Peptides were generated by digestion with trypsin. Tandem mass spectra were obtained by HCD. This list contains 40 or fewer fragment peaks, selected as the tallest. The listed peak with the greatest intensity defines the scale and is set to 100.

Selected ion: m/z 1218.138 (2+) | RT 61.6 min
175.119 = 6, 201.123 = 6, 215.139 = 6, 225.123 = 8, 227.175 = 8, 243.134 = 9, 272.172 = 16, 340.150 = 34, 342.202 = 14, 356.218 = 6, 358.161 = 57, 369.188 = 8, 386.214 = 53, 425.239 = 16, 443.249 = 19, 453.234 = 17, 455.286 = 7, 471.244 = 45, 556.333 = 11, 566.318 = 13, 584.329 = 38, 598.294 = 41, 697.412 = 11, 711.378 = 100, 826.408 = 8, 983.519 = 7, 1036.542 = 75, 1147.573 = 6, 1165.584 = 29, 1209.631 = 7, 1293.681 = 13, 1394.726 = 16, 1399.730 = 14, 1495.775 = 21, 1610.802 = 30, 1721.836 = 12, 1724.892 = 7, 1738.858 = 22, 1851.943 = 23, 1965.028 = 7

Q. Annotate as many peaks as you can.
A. y1 +R at 175.119, y2 +P at 272.172, y3 +N at 386.214, y5 +PD at 598.294, y6 +L at 711.378, y7 +D at 826.408, y9 +PL at 1036.542, y10 +E at 1165.584, y11 +K at 1293.681, y12 +T at 1394.726, y13 +T at 1495.775, y14 +D at 1610.802, y15 +Q at 1738.858, y16 +L at 1851.943, y17 +L at 1965.028, b2 +EL at 243.134, b3 +D at 358.161, b4 +I at 471.244, b5 +L at 584.329, b6 +L at 697.412, b12 at 1399.730, b15 +PLD at 1724.892, y3-NH3 at 369.188, y10-H2O at 1147.573, y15-NH3 at 1721.836, b2-H2O at 225.123, b3-H2O at 340.150, b4-H2O at 453.234, b5-H2O at 566.318, a2 at 215.139, a4 at 443.249, a5 at 556.333, prec-NH3++ at 1209.631, int IL at 227.175, int LDI at 342.202, int LDIL at 455.286

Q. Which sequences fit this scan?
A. ELDILLQDTTKEPLDLPDNPR - confident, 99%

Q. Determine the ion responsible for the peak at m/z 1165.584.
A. At m/z 1165.584: y10, corresponding to the last 10 residues (EPLDLPDNPR), charge 1+.

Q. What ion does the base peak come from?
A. What appears at m/z 711.378 is y6, namely the last 6 residues (LPDNPR), charge 1+.